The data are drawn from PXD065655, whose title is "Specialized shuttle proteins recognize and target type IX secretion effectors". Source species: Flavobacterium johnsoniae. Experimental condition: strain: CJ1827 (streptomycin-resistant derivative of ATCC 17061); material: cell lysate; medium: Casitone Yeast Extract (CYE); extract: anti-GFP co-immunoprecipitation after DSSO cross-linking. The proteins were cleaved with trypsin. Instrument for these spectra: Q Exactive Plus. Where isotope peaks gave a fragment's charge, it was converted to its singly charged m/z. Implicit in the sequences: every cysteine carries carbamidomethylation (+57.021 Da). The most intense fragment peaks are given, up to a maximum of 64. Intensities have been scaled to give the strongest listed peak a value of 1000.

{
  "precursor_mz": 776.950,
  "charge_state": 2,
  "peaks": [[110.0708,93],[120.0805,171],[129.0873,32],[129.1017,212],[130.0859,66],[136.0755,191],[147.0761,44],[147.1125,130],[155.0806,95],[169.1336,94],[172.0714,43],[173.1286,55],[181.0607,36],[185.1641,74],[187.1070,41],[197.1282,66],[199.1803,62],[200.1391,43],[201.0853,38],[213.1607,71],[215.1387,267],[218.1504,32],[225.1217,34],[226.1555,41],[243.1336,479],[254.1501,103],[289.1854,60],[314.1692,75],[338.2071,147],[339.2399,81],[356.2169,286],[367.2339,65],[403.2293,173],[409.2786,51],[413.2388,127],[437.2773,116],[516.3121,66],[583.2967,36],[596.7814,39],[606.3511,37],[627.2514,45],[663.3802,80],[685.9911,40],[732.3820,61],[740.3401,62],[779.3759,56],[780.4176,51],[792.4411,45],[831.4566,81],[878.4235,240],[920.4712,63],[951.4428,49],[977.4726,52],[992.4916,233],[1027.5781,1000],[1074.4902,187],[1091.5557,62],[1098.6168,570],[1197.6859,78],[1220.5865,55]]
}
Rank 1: ELLVAPVVEQGAVTK
Assignment confidence: 99%
Modifications: none; Elemental formula: C70H121N17O22; Monoisotopic mass: 1551.8872 Da; Bond coverage: 7 of 14; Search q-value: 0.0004; Source protein: Candidate alpha-glycosidase Glycoside hydrolase family 31 (Fjoh_4430, A5FBI1); Observed mass: 1551.885 Da; Residues whose order the peaks leave open: E1-L2, P6-V7, E9-T14
Peak assignments:
129.1017 → y1-H2O
130.0859 → y1-NH3
147.1125 → y1
169.1336 → internal PV-CO
185.1641 → internal LV-CO
197.1282 → internal PV
213.1607 → internal LV
215.1387 → a2
225.1217 → b2-H2O
243.1336 → b2
338.2071 → b3-H2O
356.2169 → b3
367.2339 → internal VAPV
437.2773 → b4-H2O
732.3820 → y7
831.4566 → y8
1027.5781 → y10
1098.6168 → y11
1197.6859 → y12